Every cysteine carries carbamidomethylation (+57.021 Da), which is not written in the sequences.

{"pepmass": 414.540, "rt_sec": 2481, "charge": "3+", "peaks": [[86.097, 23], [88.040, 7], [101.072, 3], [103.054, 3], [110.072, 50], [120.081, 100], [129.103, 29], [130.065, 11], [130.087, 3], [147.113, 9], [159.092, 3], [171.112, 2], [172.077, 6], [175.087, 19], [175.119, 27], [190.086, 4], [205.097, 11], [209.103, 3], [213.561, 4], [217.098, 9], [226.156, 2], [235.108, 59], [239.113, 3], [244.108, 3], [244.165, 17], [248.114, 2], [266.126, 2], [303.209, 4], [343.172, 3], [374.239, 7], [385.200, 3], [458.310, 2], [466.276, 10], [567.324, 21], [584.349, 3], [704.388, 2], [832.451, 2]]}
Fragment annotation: 88.04 is a1+, 110.07 is H immonium, 120.08 is F immonium, 175.12 is y1+, 205.10 is internal FG, 209.10 is internal AH, 235.11 is a2+, 239.11 is internal HT, 266.13 is internal GAH, 303.21 is y2+, 466.28 is y3+, 567.32 is y4+, 704.39 is y5+, 832.45 is y7+
Proposed sequence: DFFGAHTYKR
Reliability: 0.99
Modifications: none | Chemical formula: C58H80N16O15 | Cleavages seen: 6 of 9

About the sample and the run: Source organism: Microbacterium sp. LEw-1055. Recorded for this sample: strain: Viu22. The protein sample was treated with trypsin for digestion. Instrument = Q Exactive HF.